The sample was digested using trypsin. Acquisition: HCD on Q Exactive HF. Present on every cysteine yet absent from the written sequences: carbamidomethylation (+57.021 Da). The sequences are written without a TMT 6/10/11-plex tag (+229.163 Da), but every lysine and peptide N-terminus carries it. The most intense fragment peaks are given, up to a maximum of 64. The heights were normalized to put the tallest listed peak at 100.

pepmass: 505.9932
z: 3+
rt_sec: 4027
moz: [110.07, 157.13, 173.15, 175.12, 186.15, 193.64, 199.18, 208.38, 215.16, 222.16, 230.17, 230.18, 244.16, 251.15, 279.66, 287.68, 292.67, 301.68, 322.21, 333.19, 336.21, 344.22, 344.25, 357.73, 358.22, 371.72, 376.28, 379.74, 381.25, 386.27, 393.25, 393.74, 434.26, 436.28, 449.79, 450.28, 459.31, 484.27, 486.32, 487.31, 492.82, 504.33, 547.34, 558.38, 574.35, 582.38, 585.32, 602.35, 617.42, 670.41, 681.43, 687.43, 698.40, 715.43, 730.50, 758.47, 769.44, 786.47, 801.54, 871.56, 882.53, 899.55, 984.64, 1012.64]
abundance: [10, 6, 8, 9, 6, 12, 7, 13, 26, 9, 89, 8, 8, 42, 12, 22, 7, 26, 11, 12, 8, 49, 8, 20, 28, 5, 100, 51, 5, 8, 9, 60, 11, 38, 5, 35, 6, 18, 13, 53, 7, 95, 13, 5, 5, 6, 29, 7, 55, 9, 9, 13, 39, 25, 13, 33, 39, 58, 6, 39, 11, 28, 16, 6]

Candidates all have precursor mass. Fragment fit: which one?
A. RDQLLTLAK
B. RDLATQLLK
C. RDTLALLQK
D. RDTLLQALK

Selected: C, RDTLALLQK. Looking at matched b and y ions, we get 5 for A, 7 for B, 17 for C and 9 for D.

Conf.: confident
Assigned peaks:
193.64 b1²⁺
230.17 whole tag
244.16 y2-NH3²⁺
251.15 b2²⁺
292.67 b3-H2O²⁺
301.68 b3²⁺
358.22 b4²⁺
376.28 y1
386.27 b1
393.74 b5²⁺
450.28 b6²⁺
484.27 b2-NH3
486.32 y2-H2O
487.31 y2-NH3
504.33 y2
574.35 a3
585.32 b3-NH3
602.35 b3
617.42 y3
687.43 a4
698.40 b4-NH3
715.43 b4
730.50 y4
758.47 a5
769.44 b5-NH3
786.47 b5
801.54 y5
871.56 a6
882.53 b6-NH3
899.55 b6
984.64 a7
1012.64 b7